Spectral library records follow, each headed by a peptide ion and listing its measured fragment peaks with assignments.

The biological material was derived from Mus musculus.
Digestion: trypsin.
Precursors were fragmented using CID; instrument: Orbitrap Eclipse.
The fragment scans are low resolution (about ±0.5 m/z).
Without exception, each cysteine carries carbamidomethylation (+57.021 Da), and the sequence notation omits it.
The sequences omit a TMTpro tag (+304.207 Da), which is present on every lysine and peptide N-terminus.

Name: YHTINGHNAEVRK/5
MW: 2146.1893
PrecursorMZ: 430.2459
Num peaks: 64
289.07 8
303.27 14 b2++
305.30 6
323.10 27
331.16 6
331.70 62
340.78 7
353.88 83 b3++ or y3++
355.32 4
361.43 33
363.21 5
367.24 14
370.36 8
370.86 14
376.63 7
386.54 9
388.48 28
399.54 6
402.77 5
403.95 17
405.87 14
408.97 61
410.21 9
411.62 10
412.68 7
413.59 5
414.77 23
415.63 4
416.57 8
418.33 15
419.30 49
420.85 80
423.39 100
424.86 5
438.22 6
443.92 10
451.32 21 y1
453.89 22
465.89 5
468.26 13 b1
469.37 8
472.23 5
475.33 38
476.16 19
481.38 41 b10+++ or y10+++
482.10 6
485.19 6
485.88 4
486.91 11
490.36 4
493.23 17
494.41 17
496.02 14 b6++
497.51 10
499.02 7
511.12 70 y6++
514.98 34
515.70 4
555.52 13
564.45 8 b7++
565.24 5
607.66 5
628.30 48
629.20 11
Probability correct: 0.99

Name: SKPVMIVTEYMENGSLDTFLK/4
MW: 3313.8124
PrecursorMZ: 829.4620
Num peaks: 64
304.96 6
451.16 40 y1
452.01 9 y1 13C
453.08 9
526.29 14
530.83 5
564.52 67 y2
565.40 9 y2 13C
580.34 8
632.67 5
682.25 8
685.55 5
711.66 6 y3
716.21 8
718.08 12
730.60 42
746.28 7
747.22 12
748.51 7
753.32 7
776.27 5
784.94 7
787.49 11
790.83 23
797.11 24
808.45 8
813.64 20
851.12 6
862.91 17
863.81 19
868.88 50
869.48 14
870.35 9
879.40 18 b10++
896.16 5
897.32 7
902.85 12
903.57 14 b3-H2O
906.44 25
909.48 8 y5-H2O
911.91 98
912.60 22
918.18 25
918.86 24
927.57 18 y5
944.62 20 b11++
945.41 5
946.02 5
949.51 18
955.86 100
963.32 6
1008.99 56 b12++
1009.99 8
1023.83 7
1041.65 10
1066.30 12 b13++
1067.06 6
1121.19 11
1124.27 10
1129.59 5
1130.68 7
1185.52 10
1251.91 8
1377.06 5
Probability correct: 0.99

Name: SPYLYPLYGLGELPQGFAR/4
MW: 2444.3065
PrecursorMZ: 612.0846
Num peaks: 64
305.27 3
338.37 49 y6++
383.43 19 b4++
389.28 4
394.87 7
422.53 5
450.34 6
451.22 6
452.32 25
453.26 3
464.96 24 b5++
469.32 3
487.64 2
488.32 3
500.44 2
506.76 26
513.17 5
513.67 4
521.36 35
544.55 4
553.54 4
561.15 5
567.12 3
568.08 3
569.86 5
570.66 2
572.93 10 y11++
573.97 2
578.39 3 y5
579.09 2
584.41 68
591.21 20
594.30 13
595.35 28
651.46 7
652.25 12 b3
653.19 5 b3 13C
654.67 11 y12++
675.32 35 y6
676.34 13 y6 13C
679.92 7 b9++
680.57 4
710.77 5
711.41 3
730.42 6
731.55 3
734.39 5
736.82 21 b10++
759.81 100 y14++
761.00 3
765.30 33 b4 or b11++
766.44 15
829.42 11 b12++
830.05 15
841.24 13 y15++
842.17 3
843.43 11
844.48 6
886.26 16 b13++
897.31 2
898.05 6
928.48 28 b5
929.55 12 b5 13C
1007.62 3
Probability correct: 0.99